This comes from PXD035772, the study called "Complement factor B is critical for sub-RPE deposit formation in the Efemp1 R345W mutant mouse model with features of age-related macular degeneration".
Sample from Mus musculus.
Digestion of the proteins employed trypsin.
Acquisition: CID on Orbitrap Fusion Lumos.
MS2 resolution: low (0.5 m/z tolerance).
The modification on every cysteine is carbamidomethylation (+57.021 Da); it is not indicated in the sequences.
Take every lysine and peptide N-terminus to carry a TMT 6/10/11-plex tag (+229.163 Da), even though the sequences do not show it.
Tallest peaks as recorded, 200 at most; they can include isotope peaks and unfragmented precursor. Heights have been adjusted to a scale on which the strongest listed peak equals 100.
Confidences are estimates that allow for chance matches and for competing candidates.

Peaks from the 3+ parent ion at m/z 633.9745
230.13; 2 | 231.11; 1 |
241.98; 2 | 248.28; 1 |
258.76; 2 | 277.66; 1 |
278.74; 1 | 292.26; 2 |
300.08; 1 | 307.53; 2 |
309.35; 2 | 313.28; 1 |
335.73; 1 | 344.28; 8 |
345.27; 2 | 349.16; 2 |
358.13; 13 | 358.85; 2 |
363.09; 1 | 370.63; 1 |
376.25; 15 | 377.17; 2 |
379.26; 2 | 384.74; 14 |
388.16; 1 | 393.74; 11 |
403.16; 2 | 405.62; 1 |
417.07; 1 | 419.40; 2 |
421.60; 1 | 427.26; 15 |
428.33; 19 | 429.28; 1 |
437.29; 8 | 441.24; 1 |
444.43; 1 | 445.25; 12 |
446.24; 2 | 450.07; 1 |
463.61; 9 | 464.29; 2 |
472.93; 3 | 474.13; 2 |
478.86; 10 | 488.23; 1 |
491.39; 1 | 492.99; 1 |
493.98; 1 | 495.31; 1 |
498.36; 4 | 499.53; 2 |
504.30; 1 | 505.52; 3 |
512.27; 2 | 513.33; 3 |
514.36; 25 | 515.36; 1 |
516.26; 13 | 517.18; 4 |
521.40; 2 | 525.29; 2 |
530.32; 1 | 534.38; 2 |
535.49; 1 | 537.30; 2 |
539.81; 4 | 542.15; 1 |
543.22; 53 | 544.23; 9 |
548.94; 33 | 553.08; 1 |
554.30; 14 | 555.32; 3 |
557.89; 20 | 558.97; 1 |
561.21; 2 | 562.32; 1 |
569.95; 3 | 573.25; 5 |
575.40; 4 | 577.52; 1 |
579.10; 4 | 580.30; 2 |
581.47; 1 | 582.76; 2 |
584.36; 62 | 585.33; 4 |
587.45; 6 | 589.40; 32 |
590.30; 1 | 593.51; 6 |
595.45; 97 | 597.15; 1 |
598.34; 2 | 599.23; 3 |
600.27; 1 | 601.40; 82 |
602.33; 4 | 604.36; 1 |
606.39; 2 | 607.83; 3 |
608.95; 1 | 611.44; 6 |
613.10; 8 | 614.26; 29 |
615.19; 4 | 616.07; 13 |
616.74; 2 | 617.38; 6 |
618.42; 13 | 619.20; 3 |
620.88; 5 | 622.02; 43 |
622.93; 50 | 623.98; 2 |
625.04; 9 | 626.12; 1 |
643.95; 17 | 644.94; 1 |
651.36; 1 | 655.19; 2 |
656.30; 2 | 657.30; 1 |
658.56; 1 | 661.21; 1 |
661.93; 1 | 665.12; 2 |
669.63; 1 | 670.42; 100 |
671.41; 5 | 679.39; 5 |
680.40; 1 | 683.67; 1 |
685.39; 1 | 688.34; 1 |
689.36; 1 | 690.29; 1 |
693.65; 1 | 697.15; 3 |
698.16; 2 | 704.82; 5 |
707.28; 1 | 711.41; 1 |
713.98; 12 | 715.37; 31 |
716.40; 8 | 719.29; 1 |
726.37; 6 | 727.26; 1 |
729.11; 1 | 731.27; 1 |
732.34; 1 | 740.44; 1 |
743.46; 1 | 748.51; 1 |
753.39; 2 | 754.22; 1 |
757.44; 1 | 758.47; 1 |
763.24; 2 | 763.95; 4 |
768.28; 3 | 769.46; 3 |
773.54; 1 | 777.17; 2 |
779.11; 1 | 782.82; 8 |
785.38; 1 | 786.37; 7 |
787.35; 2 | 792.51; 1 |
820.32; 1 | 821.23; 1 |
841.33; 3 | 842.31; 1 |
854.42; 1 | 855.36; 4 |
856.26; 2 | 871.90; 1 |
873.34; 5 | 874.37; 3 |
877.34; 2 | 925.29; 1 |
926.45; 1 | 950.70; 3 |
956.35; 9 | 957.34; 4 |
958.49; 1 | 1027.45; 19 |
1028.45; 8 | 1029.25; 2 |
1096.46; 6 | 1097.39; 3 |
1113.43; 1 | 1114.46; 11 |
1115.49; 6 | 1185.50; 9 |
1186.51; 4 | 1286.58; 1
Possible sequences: {"NPLGDDDASATAS(+79.97)K": "99%"}
Formula: C70[13C]8H129N18[15N]2O32P
Precursor mass error: -0.6 ppm
Share of listed intensity explained: 57%
Cleavages seen: 12 of 13
From protein: Rhodopsin (Rho, P15409)
Position in protein: 326-339
Neutral mass: 1898.902 Da
Stretches of unproven order: P2-L3
Matched peaks: b1 at 344.28, y4++ at 358.13, y1 at 376.25, y1 isotope at 377.17, y5++ at 393.74, y6++ at 437.29, y2-H3PO4 at 445.25, y2-H3PO4 isotope at 446.24, b7++ at 478.86, b8++ at 514.36, y3-H3PO4 at 516.26, y3-H3PO4 isotope at 517.18, y2 at 543.22, y2 isotope at 544.23, b9-H2O++ at 548.94, b3 at 554.30, b3 isotope at 555.32, b9++ at 557.89, b10-H2O++ at 584.36, p-H3PO4+++ at 601.40, b4 at 611.44, y3 at 614.26, y3 isotope at 615.19, y4-H3PO4 at 617.38, y11-H3PO4++ at 625.04, b11++ at 643.95, b12-H2O++ at 670.42, b13-H3PO4++ at 713.98, y4 at 715.37, y4 isotope at 716.40, b5 at 726.37, b5 isotope at 727.26, y5 at 786.37, y5 isotope at 787.35, b6 at 841.33, b6 isotope at 842.31, y6-H2O at 855.36, y6-H2O isotope at 856.26, y6 at 873.34, y6 isotope at 874.37, b7 at 956.35, b7 isotope at 957.34, b8 at 1027.45, b8 isotope at 1028.45, b9-H2O at 1096.46, b9-H2O isotope at 1097.39, b9 at 1114.46, b9 isotope at 1115.49, b10 at 1185.50, b10 isotope at 1186.51